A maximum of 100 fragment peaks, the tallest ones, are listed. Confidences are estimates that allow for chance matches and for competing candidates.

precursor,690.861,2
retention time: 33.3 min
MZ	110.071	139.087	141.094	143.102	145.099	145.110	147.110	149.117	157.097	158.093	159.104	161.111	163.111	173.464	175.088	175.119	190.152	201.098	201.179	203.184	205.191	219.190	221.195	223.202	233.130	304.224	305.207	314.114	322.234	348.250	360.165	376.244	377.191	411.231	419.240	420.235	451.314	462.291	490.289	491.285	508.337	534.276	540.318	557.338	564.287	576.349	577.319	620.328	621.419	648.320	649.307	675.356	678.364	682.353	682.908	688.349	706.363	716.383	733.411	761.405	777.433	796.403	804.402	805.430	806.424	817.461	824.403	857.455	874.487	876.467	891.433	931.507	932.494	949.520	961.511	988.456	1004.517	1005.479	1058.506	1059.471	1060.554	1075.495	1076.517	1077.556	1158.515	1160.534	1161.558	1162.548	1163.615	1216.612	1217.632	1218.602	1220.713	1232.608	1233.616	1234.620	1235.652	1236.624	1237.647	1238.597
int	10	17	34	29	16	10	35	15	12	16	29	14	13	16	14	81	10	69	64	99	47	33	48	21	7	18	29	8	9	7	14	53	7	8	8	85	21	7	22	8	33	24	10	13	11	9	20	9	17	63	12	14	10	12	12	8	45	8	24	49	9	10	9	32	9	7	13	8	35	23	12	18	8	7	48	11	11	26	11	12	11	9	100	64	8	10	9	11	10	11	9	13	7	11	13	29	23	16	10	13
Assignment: [iTRAQ8plex]-ANSEVAQW[Oxidation]R
Estimated confidence: 0.90
Mods: an iTRAQ 8-plex tag on the N-terminus and oxidation on W8
Calculated mass: 1379.7100 Da
Share of listed intensity explained: 21%
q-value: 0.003
Precursor neutral mass: 1379.707 Da
Fragment assignments:
y1-NH3: 158.09
y1: 175.12
a1: 348.25
y2-NH3: 360.17
b1: 376.24
y2: 377.19
a2: 462.29
b2: 490.29
b3: 577.32
y5: 675.36
a4: 678.36
p-NH3^2: 682.35
b4-H2O: 688.35
b4: 706.36
a5: 777.43
y6: 804.40
b5: 805.43
b6: 876.47
y7: 891.43
y8-NH3: 988.46
b7: 1004.52
y8: 1005.48

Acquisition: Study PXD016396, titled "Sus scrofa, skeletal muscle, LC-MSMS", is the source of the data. Sample origin: Sus scrofa domesticus. Sample conditions: run type: fraction series; strain: Duroc x Landrace x Large White crossbred; material: longissimus dorsi skeletal muscle; multiplexed diets: control (1.31% lysine), lysine deficiency (0.83% lysine), lysine rescue, pooled reference; fraction: 12. Digestion protease: trypsin. Fragment spectra were generated by HCD and measured on Orbitrap Fusion.